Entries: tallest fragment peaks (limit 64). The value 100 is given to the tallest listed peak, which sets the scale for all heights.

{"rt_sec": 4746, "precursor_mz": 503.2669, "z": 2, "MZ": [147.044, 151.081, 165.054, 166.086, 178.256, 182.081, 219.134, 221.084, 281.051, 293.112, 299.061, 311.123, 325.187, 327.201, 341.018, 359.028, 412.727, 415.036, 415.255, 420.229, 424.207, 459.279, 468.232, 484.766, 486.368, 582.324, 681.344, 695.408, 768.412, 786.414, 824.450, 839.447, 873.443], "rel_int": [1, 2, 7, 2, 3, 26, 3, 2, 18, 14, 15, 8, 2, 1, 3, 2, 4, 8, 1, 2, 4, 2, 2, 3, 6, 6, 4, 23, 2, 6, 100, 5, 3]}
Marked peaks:
  182.081 y1
  311.123 y2
  424.207 y3
  681.344 y6
  325.187 b3
  582.324 b6
  695.408 b7
  824.450 b8
  293.112 y2-H2O
Suggested sequence: NPISGLLEY (near certain, 99%)
Formula: C46H72N10O15
Monoisotopic mass: 1004.5179 Da
Error: +1.4 ppm
Intensity explained: 64%
Cleavages seen: 4 of 8
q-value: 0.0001
Observed mass: 1004.519 Da
Order taken from the database: N1-I3, S4-L6

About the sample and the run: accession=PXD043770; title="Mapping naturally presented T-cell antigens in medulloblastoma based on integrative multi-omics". Organism of origin: Homo sapiens. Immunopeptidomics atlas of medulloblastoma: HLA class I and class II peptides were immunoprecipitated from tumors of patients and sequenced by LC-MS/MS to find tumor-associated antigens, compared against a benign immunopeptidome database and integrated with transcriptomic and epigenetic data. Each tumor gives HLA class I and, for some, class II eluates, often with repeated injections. Sample conditions: material: brain tumor tissue; clinical group: medulloblastoma; extract: HLA class I immunoprecipitation (W6/32). A protease was not used on the sample before the peptides were measured. The instrument was Orbitrap Fusion Lumos, and the fragmentation method was CID.